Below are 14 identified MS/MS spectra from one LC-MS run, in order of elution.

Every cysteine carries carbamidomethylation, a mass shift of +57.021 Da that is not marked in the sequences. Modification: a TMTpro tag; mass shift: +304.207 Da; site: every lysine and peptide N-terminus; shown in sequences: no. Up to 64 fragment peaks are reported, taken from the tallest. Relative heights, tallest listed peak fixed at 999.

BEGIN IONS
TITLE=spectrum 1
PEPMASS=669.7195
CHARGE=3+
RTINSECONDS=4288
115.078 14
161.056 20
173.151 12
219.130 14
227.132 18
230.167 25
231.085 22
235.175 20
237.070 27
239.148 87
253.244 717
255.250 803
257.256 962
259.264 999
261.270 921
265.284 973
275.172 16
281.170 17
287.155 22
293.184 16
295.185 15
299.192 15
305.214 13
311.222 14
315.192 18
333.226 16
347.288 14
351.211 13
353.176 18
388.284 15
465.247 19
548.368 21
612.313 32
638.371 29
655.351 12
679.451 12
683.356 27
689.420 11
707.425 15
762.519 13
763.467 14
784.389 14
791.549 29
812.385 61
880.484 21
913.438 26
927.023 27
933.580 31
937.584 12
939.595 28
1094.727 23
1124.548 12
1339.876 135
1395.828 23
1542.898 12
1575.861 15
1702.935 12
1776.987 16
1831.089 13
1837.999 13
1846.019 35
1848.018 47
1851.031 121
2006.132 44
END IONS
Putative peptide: CFAETPNKK (very likely, 90%)
Monoisotopic mass: 2006.1441 Da | Matched intensity: 4%
Peak assignments:
1094.73 y4
1395.83 y7
1542.90 y8
465.25 b1
612.31 b2
683.36 b3
812.39 b4
913.44 b5
1124.55 b7
689.42 y7-H2O++
655.35 a3
305.21 tag ion

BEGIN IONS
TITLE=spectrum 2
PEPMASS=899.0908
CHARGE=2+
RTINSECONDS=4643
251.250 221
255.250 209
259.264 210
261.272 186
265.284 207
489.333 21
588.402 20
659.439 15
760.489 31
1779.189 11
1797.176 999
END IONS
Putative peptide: ALVATPGKK (very likely, 90%)
Monoisotopic mass: 1796.1705 Da | Matched intensity: 51%
Peak assignments:
489.33 b2
588.40 b3
659.44 b4
760.49 b5
1797.18 precursor

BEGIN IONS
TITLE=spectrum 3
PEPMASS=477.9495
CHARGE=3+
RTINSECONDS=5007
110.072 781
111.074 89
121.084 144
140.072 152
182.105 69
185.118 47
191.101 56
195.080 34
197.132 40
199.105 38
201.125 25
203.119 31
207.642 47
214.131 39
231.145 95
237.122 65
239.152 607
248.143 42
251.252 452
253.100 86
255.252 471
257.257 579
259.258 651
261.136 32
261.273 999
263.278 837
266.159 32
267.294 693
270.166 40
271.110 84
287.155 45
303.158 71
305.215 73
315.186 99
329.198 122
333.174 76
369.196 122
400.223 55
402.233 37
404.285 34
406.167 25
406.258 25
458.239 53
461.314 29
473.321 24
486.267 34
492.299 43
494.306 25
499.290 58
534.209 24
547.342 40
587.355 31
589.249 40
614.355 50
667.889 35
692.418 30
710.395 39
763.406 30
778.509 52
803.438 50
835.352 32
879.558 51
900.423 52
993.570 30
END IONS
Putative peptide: HGLQTVGIFR (very likely, 90%)
Monoisotopic mass: 1430.8319 Da | Matched intensity: 12%
Peak assignments:
492.30 y4
692.42 y6
499.29 b2
803.44 y7-NH3
110.07 imm. H
305.22 tag ion
111.07 imm. H M+1

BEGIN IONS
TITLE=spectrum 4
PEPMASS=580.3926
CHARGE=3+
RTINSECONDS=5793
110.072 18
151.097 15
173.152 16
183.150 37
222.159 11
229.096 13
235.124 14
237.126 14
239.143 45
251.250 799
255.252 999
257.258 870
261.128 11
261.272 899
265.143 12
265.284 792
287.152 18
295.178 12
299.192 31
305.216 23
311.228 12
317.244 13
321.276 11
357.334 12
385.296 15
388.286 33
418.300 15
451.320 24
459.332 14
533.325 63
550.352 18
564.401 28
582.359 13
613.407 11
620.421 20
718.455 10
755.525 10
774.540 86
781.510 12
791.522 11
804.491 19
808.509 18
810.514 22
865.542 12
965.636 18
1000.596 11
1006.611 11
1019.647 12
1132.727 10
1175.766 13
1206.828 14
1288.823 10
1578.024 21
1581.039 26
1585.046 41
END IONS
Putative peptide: IDKPILK (very likely, 90%)
Monoisotopic mass: 1738.1538 Da | Matched intensity: 6%
Peak assignments:
451.32 y1
564.40 y2
774.54 y4
1206.83 y5
418.30 b1
533.33 b2
965.64 b3
1175.77 b5
1288.82 b6
305.22 tag ion

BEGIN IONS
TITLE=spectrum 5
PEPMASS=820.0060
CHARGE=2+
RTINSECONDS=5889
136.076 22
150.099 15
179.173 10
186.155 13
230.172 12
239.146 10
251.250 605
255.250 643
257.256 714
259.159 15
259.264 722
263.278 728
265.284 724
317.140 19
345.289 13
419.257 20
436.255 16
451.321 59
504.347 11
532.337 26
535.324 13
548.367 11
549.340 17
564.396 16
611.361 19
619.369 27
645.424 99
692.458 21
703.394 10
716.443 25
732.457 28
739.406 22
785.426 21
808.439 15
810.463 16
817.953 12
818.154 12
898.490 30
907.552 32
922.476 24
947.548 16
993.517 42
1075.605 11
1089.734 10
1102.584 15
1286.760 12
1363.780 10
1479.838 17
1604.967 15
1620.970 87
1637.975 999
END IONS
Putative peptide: NLSLSQQLK (very likely, 90%)
Monoisotopic mass: 1637.9962 Da | Matched intensity: 4%
Peak assignments:
451.32 y1
564.40 y2
692.46 y3
907.55 y5
419.26 b1
532.34 b2
619.37 b3
732.46 b4
947.55 b6
1075.61 b7
504.35 a2
Likely also present: MLCVNAPPK (2+), giving b2 549.34, y3 645.42, b4 808.44, b5 922.48, b6 993.52

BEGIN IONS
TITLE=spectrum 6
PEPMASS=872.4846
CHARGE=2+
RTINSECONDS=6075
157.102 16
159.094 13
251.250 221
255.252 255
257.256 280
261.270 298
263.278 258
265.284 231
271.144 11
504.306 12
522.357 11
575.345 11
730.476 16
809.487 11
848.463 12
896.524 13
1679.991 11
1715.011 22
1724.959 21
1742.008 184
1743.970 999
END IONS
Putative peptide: AQALCSWTAK (very likely, 90%)
Monoisotopic mass: 1742.9635 Da | Matched intensity: 37%
Peak assignments:
522.36 y2
809.49 y4
896.52 y5
504.31 b2
575.35 b3
848.46 b5
1743.97 precursor
159.09 imm. W

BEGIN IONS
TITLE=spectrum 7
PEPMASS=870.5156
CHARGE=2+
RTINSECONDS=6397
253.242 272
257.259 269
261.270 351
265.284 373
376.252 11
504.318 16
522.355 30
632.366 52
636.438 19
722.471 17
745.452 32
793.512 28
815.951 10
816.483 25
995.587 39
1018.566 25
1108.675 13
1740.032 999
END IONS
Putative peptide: AQGAIAMASIAK (very likely, 90%)
Monoisotopic mass: 1739.0261 Da | Matched intensity: 50%
Peak assignments:
522.36 y2
722.47 y4
793.51 y5
995.59 y7
1108.68 y8
376.25 b1
504.32 b2
632.37 b4
745.45 b5
816.48 b6
1018.57 b8
1740.03 precursor

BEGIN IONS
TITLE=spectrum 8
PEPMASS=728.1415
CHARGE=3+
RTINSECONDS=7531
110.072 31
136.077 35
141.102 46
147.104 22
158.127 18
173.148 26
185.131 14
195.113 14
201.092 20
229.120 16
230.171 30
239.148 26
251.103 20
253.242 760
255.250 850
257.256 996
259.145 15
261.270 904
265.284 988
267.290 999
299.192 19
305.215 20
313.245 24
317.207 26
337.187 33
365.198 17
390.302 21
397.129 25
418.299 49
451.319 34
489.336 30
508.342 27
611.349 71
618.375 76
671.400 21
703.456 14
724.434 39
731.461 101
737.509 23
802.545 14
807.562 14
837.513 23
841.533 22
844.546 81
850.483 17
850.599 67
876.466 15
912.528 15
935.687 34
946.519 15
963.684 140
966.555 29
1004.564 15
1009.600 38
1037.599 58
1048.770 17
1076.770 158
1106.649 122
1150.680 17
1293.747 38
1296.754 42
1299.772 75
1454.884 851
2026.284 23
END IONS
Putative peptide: KLIIPPALGYGK (very likely, 90%)
Monoisotopic mass: 2181.4071 Da | Matched intensity: 9%
Peak assignments:
451.32 y1
508.34 y2
671.40 y3
1009.60 y7
1106.65 y8
737.51 b1
850.60 b2
963.68 b3
1076.77 b4
935.69 a3
1048.77 a4
136.08 imm. Y
305.22 tag ion
Likely also present: IAELLCK (2+), giving b2 489.34, y2 611.35, b3 618.38, y3 724.43, b4 731.46, y4 837.51, b5 844.55, y5 966.56, y6 1037.60

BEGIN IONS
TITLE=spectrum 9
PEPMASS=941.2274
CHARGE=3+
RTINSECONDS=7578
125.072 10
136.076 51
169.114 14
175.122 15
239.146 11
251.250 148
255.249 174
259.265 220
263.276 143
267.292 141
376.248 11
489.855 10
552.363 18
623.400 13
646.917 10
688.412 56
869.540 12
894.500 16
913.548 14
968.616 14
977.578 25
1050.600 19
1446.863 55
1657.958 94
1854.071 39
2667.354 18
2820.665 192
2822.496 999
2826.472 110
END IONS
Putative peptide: QKLNPADAPNPVVFVATK (very likely, 90%)
Monoisotopic mass: 2820.6683 Da | Matched intensity: 12%
Peak assignments:
552.36 y2
623.40 y3
869.54 y5
968.62 y6
688.41 b7++
1446.86 b8
1657.96 b10
1854.07 b12
1050.60 b14++

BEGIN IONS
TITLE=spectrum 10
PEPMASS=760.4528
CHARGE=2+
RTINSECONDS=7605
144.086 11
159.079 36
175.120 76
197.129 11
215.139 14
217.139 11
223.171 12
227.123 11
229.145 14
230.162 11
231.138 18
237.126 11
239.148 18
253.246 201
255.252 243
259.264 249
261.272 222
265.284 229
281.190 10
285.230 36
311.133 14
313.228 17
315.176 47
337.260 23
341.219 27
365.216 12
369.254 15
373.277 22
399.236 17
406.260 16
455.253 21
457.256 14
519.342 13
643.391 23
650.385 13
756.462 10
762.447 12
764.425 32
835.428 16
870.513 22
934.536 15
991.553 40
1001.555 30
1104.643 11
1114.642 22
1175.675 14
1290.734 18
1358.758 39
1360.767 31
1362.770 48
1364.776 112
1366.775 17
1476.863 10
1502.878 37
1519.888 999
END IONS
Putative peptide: TLMNLGGLAVAR (very likely, 90%)
Monoisotopic mass: 1518.8877 Da | Matched intensity: 41%
Peak assignments:
175.12 y1
643.39 y7
756.46 y8
870.51 y9
1001.56 y10
1114.64 y11
406.26 b1
519.34 b2
650.39 b3
764.43 b4
934.54 b6
991.55 b7
1104.64 b8
1175.68 b9
399.24 y4-NH3
1519.89 precursor

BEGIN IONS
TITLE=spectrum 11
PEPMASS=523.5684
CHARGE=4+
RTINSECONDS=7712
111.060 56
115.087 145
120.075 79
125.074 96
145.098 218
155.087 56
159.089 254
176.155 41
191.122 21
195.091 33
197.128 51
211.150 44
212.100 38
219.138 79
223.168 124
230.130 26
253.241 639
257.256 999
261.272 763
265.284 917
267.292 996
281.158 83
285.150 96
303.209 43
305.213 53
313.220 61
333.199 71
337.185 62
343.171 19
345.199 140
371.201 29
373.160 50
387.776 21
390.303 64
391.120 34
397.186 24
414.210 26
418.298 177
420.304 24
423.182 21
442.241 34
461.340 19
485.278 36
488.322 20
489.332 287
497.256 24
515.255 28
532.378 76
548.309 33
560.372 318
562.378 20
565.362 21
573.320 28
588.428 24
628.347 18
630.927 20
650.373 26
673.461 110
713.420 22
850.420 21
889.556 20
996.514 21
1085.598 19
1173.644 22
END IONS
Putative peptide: LAALTAADRVPWAK (very likely, 90%)
Monoisotopic mass: 2090.2497 Da | Matched intensity: 17%
Peak assignments:
418.30 b1
489.33 b2
560.37 b3
673.46 b4
650.37 y9-H2O++
390.30 a1
461.34 a2
532.38 a3
159.09 imm. W
305.21 tag ion

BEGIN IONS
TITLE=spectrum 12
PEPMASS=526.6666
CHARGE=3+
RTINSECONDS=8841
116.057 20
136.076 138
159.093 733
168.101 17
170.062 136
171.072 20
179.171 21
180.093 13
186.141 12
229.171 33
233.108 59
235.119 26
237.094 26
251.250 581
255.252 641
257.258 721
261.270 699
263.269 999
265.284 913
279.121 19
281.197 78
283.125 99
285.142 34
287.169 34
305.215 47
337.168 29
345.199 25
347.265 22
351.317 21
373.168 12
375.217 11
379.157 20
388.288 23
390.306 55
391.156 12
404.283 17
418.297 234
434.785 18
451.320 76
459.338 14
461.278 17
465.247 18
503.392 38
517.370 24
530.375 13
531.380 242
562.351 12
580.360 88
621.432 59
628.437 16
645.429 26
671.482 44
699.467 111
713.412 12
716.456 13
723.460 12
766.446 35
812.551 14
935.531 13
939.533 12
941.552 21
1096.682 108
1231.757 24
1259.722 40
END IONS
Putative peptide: LIPALWEK (near certain, 99%)
Monoisotopic mass: 1576.9838 Da | Matched intensity: 22%
Peak assignments:
451.32 y1
580.36 y2
766.45 y3
418.30 b1
531.38 b2
628.44 b3
699.47 b4
812.55 b5
562.35 y2-H2O
375.22 y3-NH3++
390.31 a1
503.39 a2
159.09 imm. W
305.22 tag ion

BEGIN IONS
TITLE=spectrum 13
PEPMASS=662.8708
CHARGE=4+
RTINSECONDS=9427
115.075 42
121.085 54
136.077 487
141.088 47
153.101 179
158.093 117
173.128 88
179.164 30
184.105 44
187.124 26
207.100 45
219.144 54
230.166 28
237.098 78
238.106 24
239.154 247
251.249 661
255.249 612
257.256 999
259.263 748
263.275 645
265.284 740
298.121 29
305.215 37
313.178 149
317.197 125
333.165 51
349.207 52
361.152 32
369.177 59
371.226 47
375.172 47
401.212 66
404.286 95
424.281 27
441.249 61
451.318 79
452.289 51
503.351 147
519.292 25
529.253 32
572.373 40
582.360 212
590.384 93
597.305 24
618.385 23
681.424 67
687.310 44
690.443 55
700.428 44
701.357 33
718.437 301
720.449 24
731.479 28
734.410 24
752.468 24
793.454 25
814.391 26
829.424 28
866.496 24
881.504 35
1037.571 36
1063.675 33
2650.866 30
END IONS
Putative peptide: VVSQYSSLLSPMSVNAVMK (near certain, 99%)
Monoisotopic mass: 2647.4574 Da | Matched intensity: 21%
Peak assignments:
451.32 y1
582.36 y2
681.42 y3
752.47 y4
866.50 y5
404.29 b1
503.35 b2
590.38 b3
718.44 b4
881.50 b5
572.37 b3-H2O
700.43 b4-H2O
1037.57 b7-H2O
690.44 a4
136.08 imm. Y
305.22 tag ion

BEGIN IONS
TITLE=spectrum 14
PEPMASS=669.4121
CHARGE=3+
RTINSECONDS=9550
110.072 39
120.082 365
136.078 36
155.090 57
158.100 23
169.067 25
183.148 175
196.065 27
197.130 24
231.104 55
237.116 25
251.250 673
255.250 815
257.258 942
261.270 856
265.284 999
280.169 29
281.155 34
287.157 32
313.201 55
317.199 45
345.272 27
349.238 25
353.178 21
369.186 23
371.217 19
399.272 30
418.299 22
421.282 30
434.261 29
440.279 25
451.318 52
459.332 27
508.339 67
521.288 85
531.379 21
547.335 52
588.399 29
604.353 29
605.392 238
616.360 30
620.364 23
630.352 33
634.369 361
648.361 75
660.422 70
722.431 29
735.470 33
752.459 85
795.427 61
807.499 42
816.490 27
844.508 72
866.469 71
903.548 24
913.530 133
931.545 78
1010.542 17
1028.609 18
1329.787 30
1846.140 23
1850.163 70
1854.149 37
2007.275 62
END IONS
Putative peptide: ESLPLSPLLFPGK (near certain, 99%)
Monoisotopic mass: 2005.2109 Da | Matched intensity: 21%
Peak assignments:
451.32 y1
508.34 y2
605.39 y3
752.46 y4
434.26 b1
521.29 b2
634.37 b3
844.51 b5
931.55 b6
616.36 b3-H2O
913.53 b6-H2O
903.55 a6
120.08 imm. F

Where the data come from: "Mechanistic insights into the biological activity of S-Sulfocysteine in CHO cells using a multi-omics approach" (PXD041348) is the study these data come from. Organism of origin: Cricetulus griseus. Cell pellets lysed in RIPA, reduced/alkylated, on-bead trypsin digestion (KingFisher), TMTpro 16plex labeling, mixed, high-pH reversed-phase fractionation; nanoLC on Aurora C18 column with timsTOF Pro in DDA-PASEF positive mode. Recorded for this sample: run type: fraction series; strain: CHO-K1 GS; material: cells; extract: tryptic peptides, high pH reversed-phase fraction; fraction: fraction 4. Digestion: trypsin. Acquisition was done on timsTOF Pro.